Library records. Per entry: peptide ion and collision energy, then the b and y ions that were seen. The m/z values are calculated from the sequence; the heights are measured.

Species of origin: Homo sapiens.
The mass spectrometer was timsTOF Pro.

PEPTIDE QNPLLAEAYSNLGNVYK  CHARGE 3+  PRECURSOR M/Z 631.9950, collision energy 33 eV
310.176 33 y2
340.162 31 b3
347.200 100 y6(2+)
409.245 58 y3
447.738 38 y8(2+)
453.246 47 b4
523.287 27 y4
566.330 32 b5
580.309 51 y5
637.367 46 b6
664.828 49 y12(2+)
693.393 32 y6
766.409 28 b7
807.436 10 y7
837.446 56 b8
883.460 45 y16(2+)
894.468 21 y8
1000.510 22 b9
1057.531 35 y9

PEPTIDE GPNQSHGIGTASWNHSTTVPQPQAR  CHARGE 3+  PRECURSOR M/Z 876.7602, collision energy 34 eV
471.267 40 y4
484.215 35 b5
621.274 49 b6
696.379 29 y6
772.853 100 b15(2+)
816.369 56 b16(2+)
896.495 45 y8
966.951 53 b19(2+)
997.543 20 y9
1084.575 36 y10

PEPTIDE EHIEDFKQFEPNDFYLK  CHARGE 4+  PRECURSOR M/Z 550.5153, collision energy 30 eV
267.109 47 b2
423.260 55 y3
509.235 62 b4
514.246 57 b8(2+)
570.329 100 y4
652.301 36 b10(2+)
685.356 25 y5
771.331 15 b6
788.396 64 y12(2+)
799.398 35 y6
896.451 28 y7

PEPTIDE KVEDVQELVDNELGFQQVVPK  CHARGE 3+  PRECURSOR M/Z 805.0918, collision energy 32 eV
343.234 100 y3
414.709 54 b7(2+)
508.300 37 y9(2+)
570.361 25 y5
571.309 33 b5
578.298 8 b10(2+)
698.420 52 y6
699.367 7 b6
699.841 12 b12(2+)
784.894 51 b14(2+)
793.433 45 y14(2+)
828.410 6 b7
858.428 68 b15(2+)
902.509 46 y8
922.457 48 b16(2+)
941.494 62 b8
986.487 42 b17(2+)
1015.594 38 y9
1036.021 49 b18(2+)
1040.562 28 b9
1085.555 60 b19(2+)
1093.552 14 y19(2+)
1155.589 35 b10
1269.632 28 b11
1373.706 26 y12
1568.780 23 b14

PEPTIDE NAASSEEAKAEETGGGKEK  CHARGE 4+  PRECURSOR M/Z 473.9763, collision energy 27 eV
276.155 43 y2
404.250 39 y3
461.272 73 y4
518.293 36 y5
575.315 100 y6
602.812 43 y12(2+)
667.333 44 y13(2+)
676.362 15 y7
731.855 46 y14(2+)
775.371 40 y15(2+)
805.405 12 y8
818.887 48 y16(2+)
854.405 19 y17(2+)
934.448 45 y9
1005.485 11 y10
1133.580 11 y11

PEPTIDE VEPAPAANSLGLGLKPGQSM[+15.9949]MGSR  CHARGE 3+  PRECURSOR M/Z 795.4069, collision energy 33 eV
229.118 54 b2
326.171 50 b3
397.208 68 b4
494.261 81 b5
547.758 76 y10(2+)
684.280 9 y6
817.921 76 y16(2+)
874.943 43 y17(2+)
910.461 100 y18(2+)
945.980 58 y19(2+)
966.413 40 y9
994.506 55 y20(2+)
1030.025 27 y21(2+)
1078.551 53 y22(2+)